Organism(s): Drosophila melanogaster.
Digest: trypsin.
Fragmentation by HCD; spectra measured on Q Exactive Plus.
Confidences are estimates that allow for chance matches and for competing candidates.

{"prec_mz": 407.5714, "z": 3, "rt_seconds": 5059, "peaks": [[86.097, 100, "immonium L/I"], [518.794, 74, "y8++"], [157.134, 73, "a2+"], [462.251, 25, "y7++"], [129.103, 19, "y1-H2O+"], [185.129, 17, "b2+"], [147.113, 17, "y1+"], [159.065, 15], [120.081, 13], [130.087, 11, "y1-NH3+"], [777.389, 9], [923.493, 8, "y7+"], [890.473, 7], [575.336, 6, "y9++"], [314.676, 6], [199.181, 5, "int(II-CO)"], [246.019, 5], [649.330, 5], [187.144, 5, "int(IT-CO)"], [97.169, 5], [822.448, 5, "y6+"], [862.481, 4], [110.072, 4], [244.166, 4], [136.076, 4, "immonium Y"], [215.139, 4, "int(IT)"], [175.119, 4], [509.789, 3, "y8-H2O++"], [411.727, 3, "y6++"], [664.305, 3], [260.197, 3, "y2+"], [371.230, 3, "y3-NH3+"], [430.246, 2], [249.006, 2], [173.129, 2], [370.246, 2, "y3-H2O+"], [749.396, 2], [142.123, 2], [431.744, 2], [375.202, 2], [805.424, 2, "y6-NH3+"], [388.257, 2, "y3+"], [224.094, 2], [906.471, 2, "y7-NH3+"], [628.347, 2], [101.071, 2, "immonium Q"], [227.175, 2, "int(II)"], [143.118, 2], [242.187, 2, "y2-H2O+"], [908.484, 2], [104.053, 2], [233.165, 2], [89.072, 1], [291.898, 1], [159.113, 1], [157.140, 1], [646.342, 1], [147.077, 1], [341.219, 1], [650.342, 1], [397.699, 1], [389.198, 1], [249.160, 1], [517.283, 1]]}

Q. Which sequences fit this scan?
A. AIITYRDQLK (prob. 99%)

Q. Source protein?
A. Enhancer of mRNA-decapping protein 4 homolog (Ge-1, Q9VKK1), residues 1345 to 1354.

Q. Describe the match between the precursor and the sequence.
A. The calculated m/z is 407.5714, so the error is -0.1 ppm.

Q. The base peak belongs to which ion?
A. What appears at m/z 86.097 is immonium L/I, namely the immonium ion of leucine or isoleucine.